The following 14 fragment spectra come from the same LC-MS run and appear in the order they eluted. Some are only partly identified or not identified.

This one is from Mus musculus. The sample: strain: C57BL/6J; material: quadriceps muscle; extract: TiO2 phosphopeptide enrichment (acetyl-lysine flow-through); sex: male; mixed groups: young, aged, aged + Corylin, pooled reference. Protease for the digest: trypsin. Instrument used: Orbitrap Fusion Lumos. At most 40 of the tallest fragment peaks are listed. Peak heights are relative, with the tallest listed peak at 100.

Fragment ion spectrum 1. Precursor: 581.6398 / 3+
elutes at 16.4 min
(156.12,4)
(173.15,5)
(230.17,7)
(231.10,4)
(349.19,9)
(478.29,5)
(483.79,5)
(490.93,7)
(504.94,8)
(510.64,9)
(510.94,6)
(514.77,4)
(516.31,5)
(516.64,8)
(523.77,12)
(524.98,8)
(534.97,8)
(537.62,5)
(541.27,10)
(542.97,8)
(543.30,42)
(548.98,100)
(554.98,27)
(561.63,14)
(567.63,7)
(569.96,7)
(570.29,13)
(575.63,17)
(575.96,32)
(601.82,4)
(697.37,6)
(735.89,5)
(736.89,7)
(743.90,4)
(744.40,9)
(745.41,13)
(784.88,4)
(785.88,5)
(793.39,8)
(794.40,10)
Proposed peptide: no confident match

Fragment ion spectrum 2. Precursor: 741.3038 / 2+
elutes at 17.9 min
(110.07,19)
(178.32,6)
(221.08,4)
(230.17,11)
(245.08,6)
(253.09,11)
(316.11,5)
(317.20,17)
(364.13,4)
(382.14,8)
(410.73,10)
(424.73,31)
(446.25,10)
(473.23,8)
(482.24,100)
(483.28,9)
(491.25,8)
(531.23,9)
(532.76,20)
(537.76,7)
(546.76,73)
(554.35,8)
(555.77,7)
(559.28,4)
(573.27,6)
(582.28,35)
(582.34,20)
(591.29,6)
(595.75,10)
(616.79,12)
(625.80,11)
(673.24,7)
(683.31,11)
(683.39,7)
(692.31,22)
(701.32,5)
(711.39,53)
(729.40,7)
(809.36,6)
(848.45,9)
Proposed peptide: (tmt)-SPS(ph)VEHDEASD
Confidence: 0.95
Fragment ions: Imm-H (110.07), y2 (221.08), whole tag (230.17), internal-DE (245.08), internal-HD (253.09), internal-DEA (316.11), b1 (317.20), internal-PS(ph)V (364.13), internal-EHD (382.14), b6-H3PO4++ (424.73), b7-H3PO4++ (482.24), b3-H3PO4 (483.28), b7++ (531.23), b8-H3PO4++ (546.76), b9-H3PO4++ (582.28), b4-H3PO4 (582.34), b8++ (595.75), b10-H3PO4++ (625.80), y6 (673.24), parent-H3PO4++ (692.31), b5-H3PO4 (711.39), b5 (809.36), b6-H3PO4 (848.45)

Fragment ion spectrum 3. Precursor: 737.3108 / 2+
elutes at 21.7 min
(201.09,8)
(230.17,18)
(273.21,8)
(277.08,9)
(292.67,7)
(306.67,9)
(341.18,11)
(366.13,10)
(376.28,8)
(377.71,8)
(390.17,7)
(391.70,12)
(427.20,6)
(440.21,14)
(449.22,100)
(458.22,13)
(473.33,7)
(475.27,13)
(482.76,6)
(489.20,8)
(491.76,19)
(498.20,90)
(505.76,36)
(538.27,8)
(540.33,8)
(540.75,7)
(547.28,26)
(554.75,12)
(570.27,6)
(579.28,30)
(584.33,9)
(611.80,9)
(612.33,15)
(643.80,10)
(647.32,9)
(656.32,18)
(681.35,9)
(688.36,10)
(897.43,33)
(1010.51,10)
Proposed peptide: (tmt)-ASSHS(ph)TDLM(ox)EA
Confidence: 0.98
Fragment ions: y2-H2O (201.09), whole tag (230.17), a1 (273.21), internal-M(ox)E (277.08), b5-H3PO4++ (341.18), y3 (366.13), b5++ (390.17), b6-H3PO4++ (391.70), b7-H3PO4++ (449.22), b3 (475.27), b7-H2O++ (489.20), b7++ (498.20), b8-H3PO4++ (505.76), b8++ (554.75), b9-H3PO4++ (579.28), a4 (584.33), b4 (612.33), b10-H3PO4++ (643.80), b5-H3PO4 (681.35), b7-H3PO4 (897.43), b8-H3PO4 (1010.51)

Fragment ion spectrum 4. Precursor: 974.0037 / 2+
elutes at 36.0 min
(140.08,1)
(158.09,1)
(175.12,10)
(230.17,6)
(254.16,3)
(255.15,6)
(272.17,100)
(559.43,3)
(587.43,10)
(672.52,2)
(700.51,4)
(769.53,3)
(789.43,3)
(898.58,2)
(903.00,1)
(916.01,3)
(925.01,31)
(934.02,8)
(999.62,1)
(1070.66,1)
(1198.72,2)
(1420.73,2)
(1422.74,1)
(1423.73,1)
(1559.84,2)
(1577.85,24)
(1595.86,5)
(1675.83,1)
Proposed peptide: (tmt)-K(tmt)IS(ph)Q(deam)TAQTYDPR
Confidence: 0.90
Fragment ions: y1-NH3 (158.09), y1 (175.12), whole tag (230.17), y2-H2O (254.16), y2-NH3 (255.15), y2 (272.17), a1 (559.43), b1 (587.43), a2 (672.52), b2 (700.51), b3-H3PO4 (769.53), b10-H3PO4++ (789.43), b4-H3PO4 (898.58), parent-H3PO4++ (925.01), b5-H3PO4 (999.62), b6-H3PO4 (1070.66), b7-H3PO4 (1198.72), b10-H3PO4 (1577.85), b10 (1675.83)

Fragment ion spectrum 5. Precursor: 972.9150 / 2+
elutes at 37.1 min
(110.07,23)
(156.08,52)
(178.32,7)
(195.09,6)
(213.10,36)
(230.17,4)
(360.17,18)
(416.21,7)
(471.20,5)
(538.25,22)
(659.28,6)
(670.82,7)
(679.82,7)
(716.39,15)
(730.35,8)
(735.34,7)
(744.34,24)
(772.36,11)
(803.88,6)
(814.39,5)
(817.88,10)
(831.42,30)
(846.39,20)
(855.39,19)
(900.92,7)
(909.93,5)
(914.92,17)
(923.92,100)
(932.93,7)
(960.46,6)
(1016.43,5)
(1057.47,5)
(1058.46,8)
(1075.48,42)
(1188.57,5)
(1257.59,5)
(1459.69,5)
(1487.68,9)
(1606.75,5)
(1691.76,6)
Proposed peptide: (tmt)-ASRGDDEDIS(ph)TEFGH
Confidence: 0.60
Also possible: (tmt)-ASRGDDEDIST(ph)EFGH, probability 0.40
Fragment ions for the leading candidate: Imm-H (110.07), y1 (156.08), y2-H2O (195.09), y2 (213.10), whole tag (230.17), y3 (360.17), y4-H2O (471.20), b8++ (538.25), y6-H3PO4 (659.28), b11-H3PO4++ (679.82), b5 (716.39), b12-H3PO4++ (744.34), y7-H3PO4 (772.36), b6-NH3 (814.39), b13-H3PO4++ (817.88), b6 (831.42), b14-H3PO4++ (846.39), parent-H3PO4++ (923.92), b7 (960.46), y9-H3PO4 (1016.43), b8-H2O (1057.47), b8-NH3 (1058.46), b8 (1075.48), b9 (1188.57), b10-H3PO4 (1257.59), b12-H3PO4 (1487.68), b14-H3PO4 (1691.76)

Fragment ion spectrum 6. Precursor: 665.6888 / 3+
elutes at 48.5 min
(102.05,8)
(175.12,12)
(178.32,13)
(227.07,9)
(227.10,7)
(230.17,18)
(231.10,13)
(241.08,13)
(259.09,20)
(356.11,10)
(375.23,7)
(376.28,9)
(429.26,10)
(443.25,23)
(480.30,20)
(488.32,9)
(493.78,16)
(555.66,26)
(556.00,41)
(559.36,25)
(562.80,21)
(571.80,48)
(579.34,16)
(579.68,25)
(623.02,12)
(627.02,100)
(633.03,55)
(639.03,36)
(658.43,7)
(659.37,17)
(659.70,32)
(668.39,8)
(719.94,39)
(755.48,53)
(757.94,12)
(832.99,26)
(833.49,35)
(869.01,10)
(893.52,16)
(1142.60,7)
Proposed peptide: (tmt)-RQ(deam)GLAET(ph)SSPVAISLR
Confidence: 0.80
Also possible: other, probability 0.20
Fragment ions: Imm-E (102.05), y1 (175.12), whole tag (230.17), y3 (375.23), b6++ (443.25), y4 (488.32), y5 (559.36), b9-H3PO4++ (571.80), parent-H3PO4+++ (633.03), y6 (658.43), b4-NH3 (668.39), y7 (755.48), b9-H3PO4 (1142.60)

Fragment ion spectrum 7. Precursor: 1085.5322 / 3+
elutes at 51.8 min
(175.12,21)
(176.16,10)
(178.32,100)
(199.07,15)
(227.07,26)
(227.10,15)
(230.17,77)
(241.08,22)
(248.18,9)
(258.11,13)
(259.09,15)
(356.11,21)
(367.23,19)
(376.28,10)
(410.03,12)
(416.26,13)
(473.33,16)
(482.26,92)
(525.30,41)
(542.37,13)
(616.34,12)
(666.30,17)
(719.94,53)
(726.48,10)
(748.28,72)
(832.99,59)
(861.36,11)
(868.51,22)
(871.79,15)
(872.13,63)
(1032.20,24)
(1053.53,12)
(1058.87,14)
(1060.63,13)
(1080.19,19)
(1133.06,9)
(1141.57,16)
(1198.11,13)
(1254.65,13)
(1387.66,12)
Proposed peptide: (tmt)-HDC(triox)DLLREQYEEEQESK(tmt)AELQR
Confidence: 0.40
Also possible: other, probability 0.60
Fragment ions: y1 (175.12), whole tag (230.17), b1 (367.23), y3 (416.26), b2 (482.26), y5 (616.34), b4 (748.28), b5 (861.36), y7 (1060.63)

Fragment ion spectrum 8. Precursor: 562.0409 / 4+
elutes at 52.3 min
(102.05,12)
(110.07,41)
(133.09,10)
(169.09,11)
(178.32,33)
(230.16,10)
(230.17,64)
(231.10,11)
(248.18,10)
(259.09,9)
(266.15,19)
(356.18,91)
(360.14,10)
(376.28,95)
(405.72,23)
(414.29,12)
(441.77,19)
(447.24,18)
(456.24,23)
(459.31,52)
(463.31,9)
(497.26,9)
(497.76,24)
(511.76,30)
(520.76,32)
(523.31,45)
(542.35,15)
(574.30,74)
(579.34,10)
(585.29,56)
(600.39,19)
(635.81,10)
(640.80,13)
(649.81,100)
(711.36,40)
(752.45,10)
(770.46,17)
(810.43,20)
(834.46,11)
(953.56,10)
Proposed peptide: (tmt)-ASGEHVTEEEIES(-h2o)LM(ox)K(tmt)
Confidence: 0.65
Also possible: (tmt)-ASGEHVTEEEIE(-h2o)SLM(ox)K(tmt), probability 0.10; (tmt)-ASGEHVTEEE(-h2o)IESLM(ox)K(tmt), probability 0.05; other, probability 0.20
Fragment ions for the leading candidate: Imm-E (102.05), Imm-H (110.07), whole tag (230.17), internal-TE (231.10), internal-EE (259.09), b5++ (356.18), internal-TEE (360.14), y1 (376.28), b6++ (405.72), b7-H2O++ (447.24), b7++ (456.24), y2-CH4SO (459.31), b8-H2O++ (511.76), b8++ (520.76), y2 (523.31), b4 (574.30), b9++ (585.29), b10-H2O++ (640.80), b10++ (649.81), b5 (711.36), y5-CH4SO (770.46), b6 (810.43), y5 (834.46)

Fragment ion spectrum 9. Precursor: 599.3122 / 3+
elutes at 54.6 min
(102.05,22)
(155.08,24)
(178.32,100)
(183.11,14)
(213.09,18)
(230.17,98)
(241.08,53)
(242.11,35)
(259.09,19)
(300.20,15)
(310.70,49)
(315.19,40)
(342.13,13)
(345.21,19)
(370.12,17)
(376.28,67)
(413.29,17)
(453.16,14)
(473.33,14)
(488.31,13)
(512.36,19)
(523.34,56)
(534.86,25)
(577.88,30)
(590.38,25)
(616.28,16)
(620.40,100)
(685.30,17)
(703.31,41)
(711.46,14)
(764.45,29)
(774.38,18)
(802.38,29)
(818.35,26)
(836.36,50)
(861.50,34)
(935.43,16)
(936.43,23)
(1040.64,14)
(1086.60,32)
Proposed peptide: (tmt)-W(diox)GDESVPGSPFK(tmt)
Confidence: 0.80
Also possible: other, probability 0.20
Fragment ions: Imm-E (102.05), whole tag (230.17), internal-PGS (242.11), y3++ (310.70), y4-H2O++ (345.21), y1 (376.28), y2 (523.34), y3 (620.40), y5 (764.45), b5-H2O (818.35), b5 (836.36), y6 (861.50), b6 (935.43)

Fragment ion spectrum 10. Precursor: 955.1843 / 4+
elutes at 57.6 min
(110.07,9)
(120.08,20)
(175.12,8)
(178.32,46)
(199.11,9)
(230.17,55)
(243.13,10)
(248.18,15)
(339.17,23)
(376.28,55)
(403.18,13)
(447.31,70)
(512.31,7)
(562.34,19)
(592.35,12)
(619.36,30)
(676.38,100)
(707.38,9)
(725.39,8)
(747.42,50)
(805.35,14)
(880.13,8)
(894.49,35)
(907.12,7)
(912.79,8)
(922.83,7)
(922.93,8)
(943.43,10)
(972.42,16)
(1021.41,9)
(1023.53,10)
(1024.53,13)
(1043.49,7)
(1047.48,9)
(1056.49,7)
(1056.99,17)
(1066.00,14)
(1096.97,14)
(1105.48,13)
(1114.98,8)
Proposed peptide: (tmt)-HRSN(deam)S(ph)FS(ph)DEREFSAPSTPTGTLEFAGGDAK(tmt)
Confidence: 0.45
Also possible: other, probability 0.55
Fragment ions: Imm-H (110.07), Imm-F (120.08), internal-TP (199.11), whole tag (230.17), internal-LE (243.13), y1 (376.28), y2 (447.31), y3 (562.34), b3-H2O (592.35), y4 (619.36), y5 (676.38), b4-H2O (707.38), b4 (725.39), y6 (747.42), y7 (894.49), y8 (1023.53)

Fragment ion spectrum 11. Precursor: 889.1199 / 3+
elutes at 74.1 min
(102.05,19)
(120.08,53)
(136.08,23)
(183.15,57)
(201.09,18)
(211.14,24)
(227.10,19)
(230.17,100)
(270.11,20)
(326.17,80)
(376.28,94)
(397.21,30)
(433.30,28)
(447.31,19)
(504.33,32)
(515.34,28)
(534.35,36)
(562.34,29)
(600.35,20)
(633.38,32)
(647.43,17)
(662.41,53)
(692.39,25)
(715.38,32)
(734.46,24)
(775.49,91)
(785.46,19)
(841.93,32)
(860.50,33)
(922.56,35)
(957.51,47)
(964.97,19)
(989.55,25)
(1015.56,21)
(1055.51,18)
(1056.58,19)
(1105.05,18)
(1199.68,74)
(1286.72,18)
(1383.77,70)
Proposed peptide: (tmt)-QM(ox)ST(ph)LPIDAPSPLENLEQK(tmt)
Confidence: 0.55
Also possible: (tmt)-QM(ox)S(ph)TLPIDAPSPLENLEQK(tmt), probability 0.30; other, probability 0.15
Fragment ions for the leading candidate: Imm-E (102.05), whole tag (230.17), internal-PID (326.17), y1 (376.28), internal-PIDA (397.21), y2 (504.33), y8++ (600.35), y3 (633.38), y10++ (692.39), y5 (860.50), y6 (989.55), y8 (1199.68), y9 (1286.72), y10 (1383.77)

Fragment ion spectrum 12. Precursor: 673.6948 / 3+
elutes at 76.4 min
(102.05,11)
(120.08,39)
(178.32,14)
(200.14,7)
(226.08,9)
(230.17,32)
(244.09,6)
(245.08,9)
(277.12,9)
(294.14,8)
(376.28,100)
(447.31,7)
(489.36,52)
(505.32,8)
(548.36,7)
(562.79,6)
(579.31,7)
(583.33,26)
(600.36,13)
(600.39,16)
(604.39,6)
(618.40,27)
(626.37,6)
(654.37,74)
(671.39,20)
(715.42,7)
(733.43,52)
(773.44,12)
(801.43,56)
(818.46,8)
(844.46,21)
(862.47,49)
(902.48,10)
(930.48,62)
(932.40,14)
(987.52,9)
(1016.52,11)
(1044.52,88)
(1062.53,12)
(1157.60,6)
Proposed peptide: none found

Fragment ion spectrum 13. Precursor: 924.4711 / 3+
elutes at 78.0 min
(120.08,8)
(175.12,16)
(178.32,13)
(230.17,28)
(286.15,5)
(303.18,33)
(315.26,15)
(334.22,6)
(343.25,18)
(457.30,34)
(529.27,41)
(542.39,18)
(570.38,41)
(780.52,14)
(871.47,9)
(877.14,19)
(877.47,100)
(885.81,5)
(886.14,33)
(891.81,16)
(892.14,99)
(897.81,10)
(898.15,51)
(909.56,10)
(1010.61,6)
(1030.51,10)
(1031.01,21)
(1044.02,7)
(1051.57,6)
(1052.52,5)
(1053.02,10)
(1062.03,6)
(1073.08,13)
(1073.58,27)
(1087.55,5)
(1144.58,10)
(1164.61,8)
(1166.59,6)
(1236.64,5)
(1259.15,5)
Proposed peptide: (tmt)-INLPIQ(deam)T(ph)FSALNFRETSPEQR
Confidence: 0.75
Also possible: (tmt)-INLPIQT(ph)FSALN(deam)FRETSPEQR, probability 0.05; (tmt)-INLPIQTFSALNFRETS(ph)PEQR via the M+1 peak, probability 0.05
Fragment ions for the leading candidate: Imm-F (120.08), y1 (175.12), whole tag (230.17), y2-NH3 (286.15), y2 (303.18), a1 (315.26), b1 (343.25), b2 (457.30), y4 (529.27), a3 (542.39), b3 (570.38), b5 (780.52), parent-H3PO4+++ (891.81), b6 (909.56), y18-H3PO4++ (1052.52), y18-H3PO4++ M+1 (1053.02), b17-H3PO4++ (1073.08), b17-H3PO4++ M+1 (1073.58)

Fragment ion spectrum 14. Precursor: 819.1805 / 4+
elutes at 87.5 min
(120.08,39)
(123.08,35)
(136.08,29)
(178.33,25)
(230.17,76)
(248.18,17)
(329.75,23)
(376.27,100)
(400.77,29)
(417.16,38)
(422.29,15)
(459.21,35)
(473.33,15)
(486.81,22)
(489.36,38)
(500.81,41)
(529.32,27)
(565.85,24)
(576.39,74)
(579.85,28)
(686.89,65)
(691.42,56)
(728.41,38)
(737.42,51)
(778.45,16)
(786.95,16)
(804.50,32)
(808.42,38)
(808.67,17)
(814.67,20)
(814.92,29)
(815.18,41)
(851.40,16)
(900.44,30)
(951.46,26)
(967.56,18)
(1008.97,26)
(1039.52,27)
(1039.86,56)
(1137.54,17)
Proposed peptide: (tmt)-K(tmt)VNAEGTVDTVFSEVC(mmts)TYLDSLK(tmt), carrying a sodium ion in place of a proton (+21.982 Da) at an undetermined site
Confidence: 0.90
Fragment ions: Imm-F (120.08), Imm-Y (136.08), whole tag (230.17), y1 (376.27), b3++ (400.77), y2 (489.36), b5++ (500.81), b6++ (529.32), y3 (576.39), b7++ (579.85), b9++ (686.89), y4 (691.42), b10-H2O++ (728.41), b10++ (737.42), b11-NH3++ (778.45), b11++ (786.95), y5 (804.50), parent-H2O++++ (814.67), parent-NH3++++ (814.92), parent-NH3++++ M+1 (815.18), y12++ (851.40), y14++ (951.46), y6 (967.56), y15++ (1008.97), y18++ (1137.54)